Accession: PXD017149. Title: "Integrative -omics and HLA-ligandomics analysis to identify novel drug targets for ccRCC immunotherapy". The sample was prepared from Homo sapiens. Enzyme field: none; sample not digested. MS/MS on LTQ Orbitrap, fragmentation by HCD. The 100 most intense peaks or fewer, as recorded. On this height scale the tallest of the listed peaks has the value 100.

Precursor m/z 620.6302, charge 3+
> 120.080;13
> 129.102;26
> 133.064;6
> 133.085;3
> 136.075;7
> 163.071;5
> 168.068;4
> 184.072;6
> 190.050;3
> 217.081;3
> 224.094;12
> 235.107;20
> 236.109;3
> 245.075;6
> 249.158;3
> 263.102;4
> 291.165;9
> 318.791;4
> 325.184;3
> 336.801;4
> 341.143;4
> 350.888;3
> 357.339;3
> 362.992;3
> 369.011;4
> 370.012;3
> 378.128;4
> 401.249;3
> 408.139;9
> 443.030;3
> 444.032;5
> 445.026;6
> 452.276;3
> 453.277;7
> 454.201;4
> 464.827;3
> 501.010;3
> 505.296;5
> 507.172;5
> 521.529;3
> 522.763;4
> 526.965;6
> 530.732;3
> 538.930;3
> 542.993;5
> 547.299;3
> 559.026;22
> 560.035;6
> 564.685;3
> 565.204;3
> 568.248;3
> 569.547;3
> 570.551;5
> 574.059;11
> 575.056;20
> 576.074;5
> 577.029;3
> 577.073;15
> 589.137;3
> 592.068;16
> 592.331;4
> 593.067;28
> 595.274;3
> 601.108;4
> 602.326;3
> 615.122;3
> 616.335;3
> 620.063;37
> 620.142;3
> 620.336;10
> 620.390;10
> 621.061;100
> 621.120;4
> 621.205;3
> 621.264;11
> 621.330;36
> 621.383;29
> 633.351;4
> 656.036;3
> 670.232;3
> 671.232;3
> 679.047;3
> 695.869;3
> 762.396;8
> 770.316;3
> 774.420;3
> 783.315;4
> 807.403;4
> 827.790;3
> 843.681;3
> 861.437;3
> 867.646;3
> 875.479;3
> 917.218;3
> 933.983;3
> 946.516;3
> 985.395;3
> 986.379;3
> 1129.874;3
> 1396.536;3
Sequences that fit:
* DFDEYIMAIEQTIKSG (prob. 0.99)
Modifications: none
Molecular formula: C82H126N18O29S
Monoisotopic mass: 1858.8659 Da
Share of listed intensity explained: 15%
Bond coverage: 12 of 15
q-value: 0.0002
Precursor neutral mass: 1858.869 Da
Order not shown by the fragments: D1-F2, T12-I13, S15-G16
Fragment annotation: 120.080 immonium F | 136.075 immonium Y | 163.071 y(2) | 235.107 a(2) | 236.109 a(2) iso1 | 263.102 b(2) | 291.165 y(3) | 378.128 b(3) | 408.139 internal DEY | 505.296 y(5) | 507.172 b(4) | 633.351 y(6) | 670.232 b(5) | 762.396 y(7) | 783.315 b(6) | 875.479 y(8) | 946.516 y(9) | 985.395 b(8)